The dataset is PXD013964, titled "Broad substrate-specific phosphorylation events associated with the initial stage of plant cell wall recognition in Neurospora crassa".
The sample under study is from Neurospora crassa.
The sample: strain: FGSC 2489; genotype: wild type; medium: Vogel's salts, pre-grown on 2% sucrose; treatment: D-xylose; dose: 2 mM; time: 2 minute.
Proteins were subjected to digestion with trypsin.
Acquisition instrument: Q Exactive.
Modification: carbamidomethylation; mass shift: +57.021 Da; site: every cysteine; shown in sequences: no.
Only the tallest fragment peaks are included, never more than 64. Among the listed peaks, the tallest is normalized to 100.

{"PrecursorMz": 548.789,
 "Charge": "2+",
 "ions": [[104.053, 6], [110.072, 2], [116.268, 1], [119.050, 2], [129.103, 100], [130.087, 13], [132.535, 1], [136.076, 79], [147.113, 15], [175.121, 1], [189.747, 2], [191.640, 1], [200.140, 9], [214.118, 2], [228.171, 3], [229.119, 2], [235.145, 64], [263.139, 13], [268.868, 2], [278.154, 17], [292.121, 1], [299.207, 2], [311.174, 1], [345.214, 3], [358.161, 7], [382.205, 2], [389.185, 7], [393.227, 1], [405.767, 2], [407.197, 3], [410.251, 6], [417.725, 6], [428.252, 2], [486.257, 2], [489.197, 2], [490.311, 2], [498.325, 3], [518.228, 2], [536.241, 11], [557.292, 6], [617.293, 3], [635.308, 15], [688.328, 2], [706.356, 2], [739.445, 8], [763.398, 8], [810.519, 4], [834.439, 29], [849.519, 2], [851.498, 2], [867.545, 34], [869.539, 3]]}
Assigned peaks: 104.053: M immonium, 129.103: y1-H2O, 130.087: y1-NH3, 136.076: Y immonium, 147.113: y1, 200.140: int(AK), 228.171: int(KV), 229.119: int(VE), 235.145: a2, 263.139: b2, 278.154: y2, 299.207: int(VAK), 358.161: int(VEE), 382.205: y6^2+, 389.185: y3-H2O, 407.197: y3, 417.725: y7^2+, 428.252: int(AKVE), 486.257: int(KVEE), 518.228: y4-H2O, 536.241: y4, 617.293: y5-H2O, 635.308: y5, 763.398: y6, 834.439: y7
Top hit: YVAKVEEMK (high, 99%)
Mods: none | Calculated monoisotopic mass: 1095.5634 Da | Matched intensity: 81% | Protein: ACB domain-containing protein (NCU06346, Q7S9W0) | Position in protein: 76-84 | Species: Neurospora crassa | Observed mass: 1095.563 Da